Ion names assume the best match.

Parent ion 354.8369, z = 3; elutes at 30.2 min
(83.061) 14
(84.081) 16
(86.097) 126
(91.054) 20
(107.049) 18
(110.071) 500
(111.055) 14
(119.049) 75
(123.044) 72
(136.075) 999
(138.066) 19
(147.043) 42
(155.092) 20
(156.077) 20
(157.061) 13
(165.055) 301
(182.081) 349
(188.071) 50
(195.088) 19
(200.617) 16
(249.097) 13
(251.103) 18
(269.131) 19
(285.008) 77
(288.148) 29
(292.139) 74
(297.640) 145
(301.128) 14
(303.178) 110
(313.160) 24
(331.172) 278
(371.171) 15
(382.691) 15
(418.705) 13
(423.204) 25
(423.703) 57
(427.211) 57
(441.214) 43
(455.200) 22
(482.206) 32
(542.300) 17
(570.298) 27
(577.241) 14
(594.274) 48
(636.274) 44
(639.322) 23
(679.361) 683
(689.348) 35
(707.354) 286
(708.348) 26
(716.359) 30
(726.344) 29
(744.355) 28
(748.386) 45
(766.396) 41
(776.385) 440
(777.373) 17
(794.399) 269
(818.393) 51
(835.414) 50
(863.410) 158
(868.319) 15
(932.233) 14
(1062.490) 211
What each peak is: 136.075 imm(Y) | 679.361 a_6 | 110.071 imm(H) | 776.385 b_7-H2O | 182.081 y_1 | 707.354 b_6 | 1062.490 parent | 863.410 b_8-H2O | 297.640 b_5^2 | 86.097 imm(L/I) | 594.274 b_5 | 441.214 b_8^2 | 689.348 b_6-H2O | 269.131 b_4^2 | 251.103 y_2-H2O | 577.241 b_5-NH3 | 249.097 b_2-NH3
Top candidate: HQRDGLSSY
How sure: 0.99
Lower-ranked matches: none in contention
Elemental formula: C44H67N15O16 | Calculated mass: 1061.4890 Da | Mass error: -0.1 ppm | Intensity explained: 64% | Bonds covered: 4 of 8 | Organism: Homo sapiens | Measured neutral mass: 1061.489 Da

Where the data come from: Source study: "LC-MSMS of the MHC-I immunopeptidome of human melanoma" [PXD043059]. Source species: Homo sapiens. Recorded for this sample: extract: MHC class I immunoprecipitated peptides. Protease: none. What were the spectra measured on? orbitrap.